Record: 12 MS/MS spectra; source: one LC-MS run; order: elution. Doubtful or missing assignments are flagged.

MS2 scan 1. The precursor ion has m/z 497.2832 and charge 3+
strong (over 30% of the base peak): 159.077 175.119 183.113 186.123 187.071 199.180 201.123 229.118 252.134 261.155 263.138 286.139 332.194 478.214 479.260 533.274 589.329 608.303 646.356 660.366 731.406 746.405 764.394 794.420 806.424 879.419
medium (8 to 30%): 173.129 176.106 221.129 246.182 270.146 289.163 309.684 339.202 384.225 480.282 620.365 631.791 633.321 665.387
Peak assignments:
- 246.18: y2
- 533.27: b4
- 589.33: y6
- 646.36: b5
- 660.37: y7
- 731.41: y8
Plausible peptides:
1) FEK[Carbamidomethyl]AIIAAGSQAVK (outside chance, 25%)
2) [Carbamidomethyl]-FEKAIIAAGSQAVK (outside chance, 10%)
Positional isomers that this scan does not fully resolve.

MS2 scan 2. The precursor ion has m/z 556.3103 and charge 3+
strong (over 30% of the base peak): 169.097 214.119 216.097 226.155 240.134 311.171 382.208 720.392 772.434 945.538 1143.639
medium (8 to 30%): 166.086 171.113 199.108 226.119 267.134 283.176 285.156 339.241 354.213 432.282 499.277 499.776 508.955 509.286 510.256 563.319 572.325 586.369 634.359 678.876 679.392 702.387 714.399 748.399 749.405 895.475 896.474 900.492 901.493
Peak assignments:
- 166.09: y1
- 169.10: int. AP
- 171.11: int. PT-28
- 199.11: int. PT
- 214.12: int. AAA
- 226.16: int. PK
- 240.13: b3
- 267.13: y2
- 283.18: a4
- 285.16: int. AAAA
- 311.17: b4
- 339.24: int. KPL
- 354.21: a5
- 382.21: b5
- 508.96: y15^3
- 509.29: y15^3+i
- 510.26: y4
- 563.32: y10-18^2
- 572.33: y10^2
- 634.36: y12-18^2
- 678.88: y13^2
- 702.39: y6-18
- 714.40: y14^2
- 720.39: y6
- 945.54: y8
- 1143.64: y10
Plausible peptides:
1) AAPAAAAPTPKPLKDTF (probable, 95%)

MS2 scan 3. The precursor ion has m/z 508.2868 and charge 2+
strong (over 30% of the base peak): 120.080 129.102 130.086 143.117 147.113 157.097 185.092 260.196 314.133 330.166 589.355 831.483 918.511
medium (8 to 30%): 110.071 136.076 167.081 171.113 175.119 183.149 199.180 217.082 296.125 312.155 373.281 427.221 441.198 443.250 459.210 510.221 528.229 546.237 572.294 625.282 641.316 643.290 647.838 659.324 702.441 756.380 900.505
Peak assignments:
- 129.10: y1-18
- 130.09: y1-17
- 147.11: y1
- 157.10: a2
- 167.08: b2-18
- 185.09: b2
- 217.08: int. SE
- 260.20: y2
- 296.13: b3-18
- 312.16: int. SEI-18
- 314.13: b3
- 330.17: int. SEI
- 373.28: y3
- 427.22: b4
- 443.25: int. ISEL
- 459.21: int. EISE
- 589.36: y5
- 625.28: b6-18
- 643.29: b6
- 702.44: y6
- 756.38: b7
- 831.48: y7
- 900.51: y8-18
- 918.51: y8
Plausible peptides:
1) PSEISELIK (secure, 99%)

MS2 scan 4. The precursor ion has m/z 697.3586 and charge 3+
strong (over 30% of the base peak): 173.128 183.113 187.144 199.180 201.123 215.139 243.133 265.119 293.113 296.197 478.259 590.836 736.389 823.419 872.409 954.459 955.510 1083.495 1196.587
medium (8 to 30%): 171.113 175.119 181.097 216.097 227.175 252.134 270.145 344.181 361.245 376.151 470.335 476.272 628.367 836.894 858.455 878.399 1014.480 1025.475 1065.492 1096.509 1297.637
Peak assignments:
- 199.18: a2
- 227.18: b2
- 878.40: y7
- 1025.48: y8
- 1096.51: y9
Plausible peptides:
1) IINEPTAAALAFGMDK[Carbamidomethyl]NEK (outside chance, 30%)
2) IINEPTAAALAFGMDKNEK[Carbamidomethyl] (outside chance, 5%)
Positional isomers that this scan does not fully resolve.

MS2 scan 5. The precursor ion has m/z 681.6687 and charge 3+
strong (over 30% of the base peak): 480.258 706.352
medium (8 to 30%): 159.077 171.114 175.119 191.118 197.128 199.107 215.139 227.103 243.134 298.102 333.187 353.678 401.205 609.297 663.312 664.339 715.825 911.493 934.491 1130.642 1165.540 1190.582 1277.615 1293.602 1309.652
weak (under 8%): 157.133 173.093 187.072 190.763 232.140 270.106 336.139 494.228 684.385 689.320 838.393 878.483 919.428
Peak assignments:
- 159.08: b2
- 175.12: y1
- 199.11: int. PE-28
- 215.14: int. IE-28
- 227.10: int. PE
- 232.14: y2
- 243.13: int. IE
- 333.19: y3
- 353.68: y6^2
- 401.21: b4
- 480.26: y4
- 609.30: y5
- 689.32: y6-17
- 706.35: y6
- 715.83: y12^2
- 878.48: b8
- 1165.54: y10
- 1190.58: b11
- 1293.60: y11
Plausible peptides:
1) SAIEVLHQTN[Ammonia-loss]NFPEFTGR (outside chance, 35%)
2) SAIEVLHQTNN[Ammonia-loss]FPEFTGR (outside chance, 35%)
Positional isomers that this scan does not fully resolve.

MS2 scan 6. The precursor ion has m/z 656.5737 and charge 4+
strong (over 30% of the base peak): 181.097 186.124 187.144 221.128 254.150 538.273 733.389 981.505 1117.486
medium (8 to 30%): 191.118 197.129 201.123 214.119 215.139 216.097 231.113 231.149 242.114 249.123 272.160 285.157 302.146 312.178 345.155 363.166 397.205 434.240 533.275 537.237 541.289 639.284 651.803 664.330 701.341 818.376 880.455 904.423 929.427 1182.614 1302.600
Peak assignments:
- 254.15: b3-18
- 272.16: b3
- 312.18: y2
- 538.27: y4
- 651.80: y11^2
- 701.34: y5
- 818.38: y13^2
- 904.42: y15^2
- 929.43: y8
- 1117.49: y10
- 1302.60: y11
Plausible peptides:
1) GITITSAATTAFWK[Carbamidomethyl]GMGGNYPEHR (uncertain, 40%)

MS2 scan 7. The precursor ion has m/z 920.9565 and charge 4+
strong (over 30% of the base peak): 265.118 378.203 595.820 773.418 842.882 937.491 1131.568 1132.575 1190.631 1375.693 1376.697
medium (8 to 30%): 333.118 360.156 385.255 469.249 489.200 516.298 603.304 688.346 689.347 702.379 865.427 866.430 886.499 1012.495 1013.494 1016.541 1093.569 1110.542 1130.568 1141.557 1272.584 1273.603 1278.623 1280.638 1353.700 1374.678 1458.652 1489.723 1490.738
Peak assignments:
- 265.12: b2
- 378.20: b3
- 469.25: y8^2
- 595.82: y11^2
- 937.49: y8
- 1013.49: b19-17^2
- 1190.63: y11
- 1353.70: y12
Plausible peptides:
1) TYLLQDAN[Deamidated]GQIIETHSVSAGLDYPGVGPEHAWLK (uncertain, 50%)

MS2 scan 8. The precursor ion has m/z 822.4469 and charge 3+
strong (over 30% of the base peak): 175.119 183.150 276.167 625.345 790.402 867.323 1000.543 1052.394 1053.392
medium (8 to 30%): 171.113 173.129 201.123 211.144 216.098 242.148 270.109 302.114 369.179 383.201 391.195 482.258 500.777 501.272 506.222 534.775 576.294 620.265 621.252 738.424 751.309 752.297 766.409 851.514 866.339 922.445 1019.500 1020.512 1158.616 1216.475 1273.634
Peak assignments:
- 175.12: y1
- 270.11: int. PGD
- 369.18: int. PGDV
- 482.26: int. PGDVI
- 500.78: y9^2
- 766.41: b8
- 790.40: y7
- 1000.54: y9
- 1158.62: y11
- 1273.63: y12
Plausible peptides:
1) VGIQPGDVILSLN[Deamidated]GTPISSAEQLR (favoured, 80%)

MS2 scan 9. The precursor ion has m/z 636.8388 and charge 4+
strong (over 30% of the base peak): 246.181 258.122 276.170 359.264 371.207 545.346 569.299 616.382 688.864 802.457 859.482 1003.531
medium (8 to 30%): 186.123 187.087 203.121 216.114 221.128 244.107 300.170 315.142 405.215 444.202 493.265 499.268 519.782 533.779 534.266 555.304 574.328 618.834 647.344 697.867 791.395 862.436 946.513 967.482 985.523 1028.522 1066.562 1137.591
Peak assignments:
- 216.11: int. GW-28
- 244.11: int. GW
- 246.18: y2
- 258.12: int. WA
- 276.17: b2
- 300.17: int. WL
- 315.14: int. GWA
- 359.26: y3
- 371.21: int. AWL
- 405.22: b3
- 444.20: int. WAW
- 493.27: y9-18^2
- 533.78: b8^2
- 545.35: y4
- 569.30: b9^2
- 616.38: y5
- 618.83: b10^2
- 647.34: b11^2
- 688.86: b12-18^2
- 697.87: b12^2
- 791.40: b14-17^2
- 802.46: y6
- 859.48: y7
- 946.51: y8
- 967.48: b7
- 985.52: y9-18
- 1003.53: y9
- 1066.56: b8
- 1137.59: b9
Plausible peptides:
1) FKEEFTK[Carbamidomethyl]VAVGTFGSGWAWLVK (favoured, 65%)

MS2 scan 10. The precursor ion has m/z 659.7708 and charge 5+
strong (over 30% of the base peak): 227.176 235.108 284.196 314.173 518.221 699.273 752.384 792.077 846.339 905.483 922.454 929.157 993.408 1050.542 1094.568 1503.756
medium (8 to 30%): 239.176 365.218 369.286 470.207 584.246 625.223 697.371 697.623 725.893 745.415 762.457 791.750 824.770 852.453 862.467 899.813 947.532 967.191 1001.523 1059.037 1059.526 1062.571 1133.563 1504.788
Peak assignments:
- 284.20: b3
- 314.17: int. LAE
- 365.22: y3
- 752.38: y13^2
- 791.75: y21^3
- 824.77: y22^3
- 862.47: y23^3
- 905.48: y24^3
- 922.45: y8
- 929.16: y25^3
- 1001.52: y18^2
- 1050.54: y9
- 1503.76: y13
Plausible peptides:
1) LGLILAEIVK[Carboxymethyl]ANGLEAKPDQIKAEIEDFAK (outside chance, 30%)

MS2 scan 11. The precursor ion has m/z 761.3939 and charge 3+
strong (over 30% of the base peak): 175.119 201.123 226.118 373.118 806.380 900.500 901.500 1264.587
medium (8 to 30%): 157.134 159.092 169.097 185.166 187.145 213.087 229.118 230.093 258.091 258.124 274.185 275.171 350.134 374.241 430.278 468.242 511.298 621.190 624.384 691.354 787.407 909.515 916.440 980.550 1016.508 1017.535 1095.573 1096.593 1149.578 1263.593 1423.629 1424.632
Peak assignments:
- 201.12: y2-17
- 275.17: y3
- 374.24: y4
- 511.30: y5
- 624.38: y6
- 909.52: y9
- 980.55: y10
- 1095.57: y11
Plausible peptides:
1) GTPQIEVSFDIDAN[Deamidated]GILHVGAK (probable, 85%)

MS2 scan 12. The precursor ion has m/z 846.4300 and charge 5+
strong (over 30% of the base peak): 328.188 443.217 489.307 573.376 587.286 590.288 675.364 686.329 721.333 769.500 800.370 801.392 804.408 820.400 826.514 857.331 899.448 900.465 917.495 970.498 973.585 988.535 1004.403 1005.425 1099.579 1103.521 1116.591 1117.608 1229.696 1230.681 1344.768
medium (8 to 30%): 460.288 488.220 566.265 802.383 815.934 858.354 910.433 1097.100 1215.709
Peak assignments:
- 460.29: y4
- 573.38: y5
- 769.50: y7
- 826.51: y8
- 857.33: b8
- 973.59: y9
- 1004.40: b9
- 1097.10: y19^2
- 1215.71: y11
- 1344.77: y12
Plausible peptides:
1) VDGHEN[Deamidated]GFFVGGTLFDNVKPDMTIYKEEIFGPVLSVVR isolated at M+1 (probable, 90%)

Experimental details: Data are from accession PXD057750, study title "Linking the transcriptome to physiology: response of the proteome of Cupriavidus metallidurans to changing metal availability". Material from Cupriavidus metallidurans CH34 was analysed. Ultrasonication, ultracentrifugation into soluble and membrane fractions, SP3 digestion with trypsin/Lys-C, C18 cleanup; 180 min nanoLC gradient, Orbitrap Exploris 480 with FAIMS, label-free. Recorded for this sample: medium: Tris-buffered mineral salt medium with sodium gluconate. The protease here was trypsin. MS2 spectra: HCD, acquired on Orbitrap Exploris 480.